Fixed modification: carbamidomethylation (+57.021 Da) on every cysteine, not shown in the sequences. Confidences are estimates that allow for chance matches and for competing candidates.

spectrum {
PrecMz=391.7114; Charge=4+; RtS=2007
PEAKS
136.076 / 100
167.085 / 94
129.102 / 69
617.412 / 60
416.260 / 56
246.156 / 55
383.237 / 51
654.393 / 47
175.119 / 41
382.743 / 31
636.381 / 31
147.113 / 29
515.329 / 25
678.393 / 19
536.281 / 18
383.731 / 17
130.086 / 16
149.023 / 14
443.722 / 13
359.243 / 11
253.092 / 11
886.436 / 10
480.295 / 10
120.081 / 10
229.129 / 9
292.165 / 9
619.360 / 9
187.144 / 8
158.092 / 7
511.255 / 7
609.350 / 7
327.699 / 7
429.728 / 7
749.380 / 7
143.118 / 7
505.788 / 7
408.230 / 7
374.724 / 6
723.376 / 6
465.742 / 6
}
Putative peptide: YKTQIDHYVGIAR (0.99)
PTMs: none | Chemical formula: C71H110N20O20 | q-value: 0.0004 | From protein: Reticulon-3 (RTN3, O95197) | Precursor neutral mass: 1562.816 Da
Explained peaks:
y1 175.119
y2 246.156
y3 359.243
y4 416.260
y5 515.329
y6 678.393
y7++ 408.230
y8++ 465.742
b2 292.165
b6 749.380
b7 886.436
b7++ 443.722
y1-NH3 158.092
y2-NH3 229.129
Y immonium 136.076

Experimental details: The sample under study is from Homo sapiens. The digest was prepared with trypsin. Instrument and fragmentation method: Orbitrap Fusion Lumos, HCD.